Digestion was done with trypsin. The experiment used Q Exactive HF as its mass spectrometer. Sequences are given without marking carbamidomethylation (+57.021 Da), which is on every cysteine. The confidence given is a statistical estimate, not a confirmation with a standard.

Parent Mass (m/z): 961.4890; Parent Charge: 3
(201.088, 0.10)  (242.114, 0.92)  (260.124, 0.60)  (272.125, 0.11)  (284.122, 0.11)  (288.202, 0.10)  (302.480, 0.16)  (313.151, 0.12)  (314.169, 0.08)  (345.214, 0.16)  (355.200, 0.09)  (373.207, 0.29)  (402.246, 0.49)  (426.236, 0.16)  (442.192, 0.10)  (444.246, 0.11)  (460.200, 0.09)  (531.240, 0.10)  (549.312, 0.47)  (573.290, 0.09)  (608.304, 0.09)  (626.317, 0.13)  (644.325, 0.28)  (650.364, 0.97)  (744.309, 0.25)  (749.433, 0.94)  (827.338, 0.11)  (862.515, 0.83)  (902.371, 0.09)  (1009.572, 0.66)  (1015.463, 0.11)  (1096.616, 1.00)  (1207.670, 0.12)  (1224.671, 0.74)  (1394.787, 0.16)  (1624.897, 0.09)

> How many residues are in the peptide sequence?
Length: 27 residues.

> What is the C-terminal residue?
Arginine (R).

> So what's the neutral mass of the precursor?
Using (m/z − 1.00728) × 3, the mass is 2881.445 Da.

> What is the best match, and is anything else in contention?
STAIAEAPADTTEETGIQSFIVTFNIR
P(correct): 99%

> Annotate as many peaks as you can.
  288.202 y2
  402.246 y3
  549.312 y4
  650.364 y5
  749.433 y6
  862.515 y7
  1009.572 y8
  1096.616 y9
  1224.671 y10
  1394.787 y12
  260.124 b3
  373.207 b4
  444.246 b5
  573.290 b6
  644.325 b7
  242.114 b3-H2O
  355.200 b4-H2O
  426.236 b5-H2O
  626.317 b7-H2O
  345.214 a4
  201.088 int AE
  272.125 int AEA
  284.122 int PAD
  314.169 int IAE